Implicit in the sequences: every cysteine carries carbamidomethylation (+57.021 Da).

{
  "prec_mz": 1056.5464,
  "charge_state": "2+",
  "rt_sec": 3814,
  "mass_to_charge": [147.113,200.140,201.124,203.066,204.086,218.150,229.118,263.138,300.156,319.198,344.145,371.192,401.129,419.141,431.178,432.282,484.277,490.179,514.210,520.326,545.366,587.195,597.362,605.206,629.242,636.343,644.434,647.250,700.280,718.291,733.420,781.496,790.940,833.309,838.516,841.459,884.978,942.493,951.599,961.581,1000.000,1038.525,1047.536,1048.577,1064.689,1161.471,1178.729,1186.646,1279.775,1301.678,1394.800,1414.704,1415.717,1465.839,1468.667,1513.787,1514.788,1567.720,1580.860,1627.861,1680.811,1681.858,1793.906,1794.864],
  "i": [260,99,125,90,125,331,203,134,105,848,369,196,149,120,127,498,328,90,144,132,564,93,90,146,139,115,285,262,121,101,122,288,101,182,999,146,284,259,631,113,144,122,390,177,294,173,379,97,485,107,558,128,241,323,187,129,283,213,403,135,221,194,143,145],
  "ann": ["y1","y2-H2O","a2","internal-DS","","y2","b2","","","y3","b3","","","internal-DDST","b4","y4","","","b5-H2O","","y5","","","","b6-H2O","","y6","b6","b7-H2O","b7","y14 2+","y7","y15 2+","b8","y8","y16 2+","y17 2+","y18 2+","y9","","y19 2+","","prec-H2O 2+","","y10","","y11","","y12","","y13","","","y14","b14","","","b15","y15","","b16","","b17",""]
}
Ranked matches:
1. LDDSTDADTNLLGHVLLTAK - 0.99
PTMs: none
Calculated mass: 2111.0746 Da
Mass error: +1.7 ppm
Bond coverage: 19 of 19
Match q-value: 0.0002
Species: Psylliodes chrysocephalus
Order not shown by the fragments: none

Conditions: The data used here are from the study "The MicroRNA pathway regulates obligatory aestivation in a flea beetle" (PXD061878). The sample was obtained from Psylliodes chrysocephalus. Conditions of this sample: material: whole body, adult females (pool of 4). Digestion of the proteins employed trypsin. Mass spectrometer: Q Exactive. Fragmentation method: HCD.